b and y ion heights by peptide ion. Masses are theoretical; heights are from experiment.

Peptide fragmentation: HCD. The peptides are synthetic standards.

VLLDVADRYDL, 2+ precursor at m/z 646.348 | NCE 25
BEGIN PEAKS
132.102; 4 y1
213.160; 99 b2
247.129; 10 y2
326.244; 19 b3
410.192; 3 y3
441.271; 23 b4
540.272; 16 y9^2
566.293; 7 y4
580.801; 17 b10^2
596.814; 7 y10^2
611.376; 5 b6
681.320; 22 y5
752.357; 68 y6
851.426; 31 y7
882.504; 8 b8
966.453; 72 y8
1045.568; 8 b9
1079.537; 100 y9
1160.595; 8 b10
1192.621; 9 y10
END PEAKS

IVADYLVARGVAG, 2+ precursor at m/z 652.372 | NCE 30
BEGIN PEAKS
147.076; 13 y2
213.160; 90 b2
284.197; 13 b3
399.224; 15 b4
459.267; 13 y5
501.293; 2 b9^2
529.803; 5 b10^2
530.305; 36 y6
562.287; 14 b5
629.373; 48 y7
675.371; 4 b6
742.457; 41 y8
905.520; 31 y9
1001.578; 3 b9
1020.547; 29 y10
1058.599; 7 b10
1091.584; 100 y11
1157.668; 5 b11
1190.653; 9 y12
END PEAKS

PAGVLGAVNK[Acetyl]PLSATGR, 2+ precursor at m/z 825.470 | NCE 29
BEGIN PEAKS
169.097; 14 b2
175.119; 2 y1
226.119; 39 b3
232.140; 5 y2
325.187; 70 b4
333.188; 7 y3
404.225; 8 y4
438.271; 27 b5
491.257; 12 y5
493.275; 1 y9^2
495.293; 10 b6
566.330; 23 b7
604.341; 2 y6
606.838; 1 y12^2
663.380; 4 y13^2
665.398; 14 b8
701.394; 73 y7
741.425; 2 y15^2
779.441; 4 b9
871.500; 20 y8
949.547; 12 b10
985.543; 60 y9
1084.611; 41 y10
1155.648; 25 y11
1159.683; 2 b12
1212.670; 100 y12
1317.753; 1 b14
1325.754; 63 y13
1424.822; 3 y14
1481.844; 9 y15
1552.881; 2 y16
END PEAKS

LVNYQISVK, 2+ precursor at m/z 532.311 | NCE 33
BEGIN PEAKS
147.113; 27 y1
213.160; 27 b2
246.181; 4 y2
327.203; 7 b3
333.213; 25 y3
426.235; 3 y7^2
446.297; 17 y4
574.356; 13 y5
737.419; 22 y6
851.462; 100 y7
950.531; 19 y8
END PEAKS

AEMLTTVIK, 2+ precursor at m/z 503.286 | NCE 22
BEGIN PEAKS
147.113; 8 y1
201.087; 67 b2
260.197; 3 y2
332.127; 17 b3
359.265; 1 y3
403.246; 17 y7^2
445.212; 5 b4
460.313; 7 y4
467.768; 3 y8^2
561.361; 33 y5
674.445; 37 y6
805.485; 100 y7
934.528; 3 y8
END PEAKS

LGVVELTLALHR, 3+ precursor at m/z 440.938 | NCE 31
BEGIN PEAKS
171.113; 30 b2
175.119; 44 y1
213.135; 3 y3^2
248.653; 4 y4^2
270.181; 19 b3
305.195; 9 y5^2
312.178; 30 y2
355.719; 11 y6^2
369.250; 4 b4
412.261; 19 y7^2
425.262; 52 y3
476.782; 24 y8^2
496.299; 100 y4
498.292; 13 b5
526.317; 34 y9^2
575.851; 7 y10^2
604.362; 22 y11^2
609.383; 72 y5
611.376; 8 b6
710.431; 97 y6
712.424; 9 b7
823.515; 58 y7
952.557; 46 y8
1051.626; 10 y9
END PEAKS

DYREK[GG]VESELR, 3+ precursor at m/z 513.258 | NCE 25
BEGIN PEAKS
175.119; 7 y1
252.642; 2 y4^2
279.098; 4 b2
288.203; 17 y2
317.164; 2 y5^2
366.698; 7 y6^2
403.693; 41 b5^2
417.246; 11 y3
435.199; 8 b3
453.227; 58 b6^2
487.767; 8 y7^2
504.278; 78 y4
517.749; 30 b7^2
552.288; 3 y8^2
561.265; 4 b8^2
564.241; 8 b4
625.786; 3 b9^2
630.339; 32 y9^2
633.320; 100 y5
711.870; 2 y10^2
732.389; 26 y6
806.379; 13 b5
905.448; 5 b6
END PEAKS

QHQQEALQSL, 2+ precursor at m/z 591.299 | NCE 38
BEGIN PEAKS
110.071; 8 immonium H
132.102; 61 y1
219.134; 83 y2
266.125; 42 b2
326.146; 25 b5^2
347.193; 5 y3
361.664; 14 b6^2
394.183; 46 b3
522.242; 16 b4
651.284; 36 b5
722.322; 100 b6
835.406; 38 b7
963.464; 2 b8
END PEAKS

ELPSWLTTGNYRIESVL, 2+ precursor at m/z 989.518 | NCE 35
BEGIN PEAKS
132.102; 4 y1
231.170; 3 y2
243.134; 8 b2
613.298; 6 b5
716.430; 9 y6
726.382; 4 b6
868.454; 5 y15^2
879.493; 8 y7
993.536; 8 y8
1050.558; 35 y9
1151.605; 47 y10
1252.653; 100 y11
1365.737; 51 y12
1418.706; 3 b12
1551.817; 14 y13
1638.849; 13 y14
1735.901; 10 y15
END PEAKS

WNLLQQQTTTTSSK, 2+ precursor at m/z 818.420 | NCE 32
BEGIN PEAKS
147.113; 6 y1
234.145; 9 y2
301.130; 100 b2
321.177; 14 y3
414.214; 54 b3
422.225; 17 y4
523.272; 17 y5
527.298; 6 b4
555.275; 2 y10^2
611.817; 1 y11^2
624.320; 20 y6
655.356; 3 b5
725.368; 27 y7
783.415; 3 b6
853.426; 22 y8
981.485; 32 y9
1109.543; 43 y10
1222.627; 34 y11
1335.711; 16 y12
1449.754; 5 y13
END PEAKS

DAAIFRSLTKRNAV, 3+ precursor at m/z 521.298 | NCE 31
BEGIN PEAKS
187.071; 33 b2
258.108; 21 b3
294.185; 3 y5^2
344.709; 3 y6^2
371.193; 2 b4
459.267; 32 y4
522.817; 5 y9^2
587.362; 8 y5
596.352; 55 y10^2
652.893; 57 y11^2
688.410; 100 y6
723.931; 4 y13^2
761.394; 2 b7
874.478; 3 b8
888.526; 1 y8
975.526; 3 b9
END PEAKS

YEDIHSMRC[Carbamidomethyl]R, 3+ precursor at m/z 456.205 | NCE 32
BEGIN PEAKS
175.119; 11 y1
293.113; 8 b2
335.150; 1 y2
355.165; 7 y5^2
408.140; 5 b3
423.695; 20 y6^2
480.237; 56 y7^2
537.750; 100 y8^2
602.271; 86 y9^2
709.323; 2 y5
END PEAKS

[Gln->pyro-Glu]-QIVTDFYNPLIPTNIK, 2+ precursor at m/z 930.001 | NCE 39
BEGIN PEAKS
147.113; 7 y1
225.123; 1 b2
260.197; 5 y2
324.192; 35 b3
374.240; 12 y3
425.239; 16 b4
475.287; 9 y4
540.266; 25 b5
572.340; 100 y5
685.424; 7 y6
687.335; 8 b6
895.561; 13 y8
1009.604; 2 y9
END PEAKS